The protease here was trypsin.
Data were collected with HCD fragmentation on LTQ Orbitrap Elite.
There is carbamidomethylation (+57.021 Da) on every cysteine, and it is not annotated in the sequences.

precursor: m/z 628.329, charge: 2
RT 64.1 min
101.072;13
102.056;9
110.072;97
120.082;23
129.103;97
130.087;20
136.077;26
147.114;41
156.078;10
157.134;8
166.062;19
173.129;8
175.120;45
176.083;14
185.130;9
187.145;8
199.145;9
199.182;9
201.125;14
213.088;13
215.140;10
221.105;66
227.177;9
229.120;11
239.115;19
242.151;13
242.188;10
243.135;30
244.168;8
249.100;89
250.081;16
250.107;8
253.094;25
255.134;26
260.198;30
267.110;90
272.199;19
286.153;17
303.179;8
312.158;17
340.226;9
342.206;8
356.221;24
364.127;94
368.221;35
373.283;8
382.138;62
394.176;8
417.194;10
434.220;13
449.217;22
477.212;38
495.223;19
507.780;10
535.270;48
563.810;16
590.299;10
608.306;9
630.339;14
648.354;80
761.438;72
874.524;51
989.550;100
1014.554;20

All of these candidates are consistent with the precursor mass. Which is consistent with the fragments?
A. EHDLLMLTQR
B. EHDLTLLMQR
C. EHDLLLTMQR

C. b and y ion matches: 11 for A, 10 for B and 13 for C.

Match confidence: 99%
Peak annotations: 175.120 = y1 | 303.179 = y2 | 434.220 = y3 | 535.270 = y4 | 648.354 = y5 | 761.438 = y6 | 874.524 = y7 | 989.550 = y8 | 563.810 = y9^2 | 267.110 = b2 | 382.138 = b3 | 495.223 = b4 | 608.306 = b5 | 286.153 = y2-17 | 417.194 = y3-17 | 630.339 = y5-18 | 249.100 = b2-18 | 364.127 = b3-18 | 477.212 = b4-18 | 590.299 = b5-18 | 102.056 = a1 | 239.115 = a2 | 187.145 = LT-28 internal | 199.182 = LL-28 internal | 201.125 = DL-28 internal | 215.140 = LT internal | 227.177 = LL internal | 229.120 = DL internal | 253.094 = HD internal | 342.206 = DLL internal | 101.072 = Q immonium | 110.072 = H immonium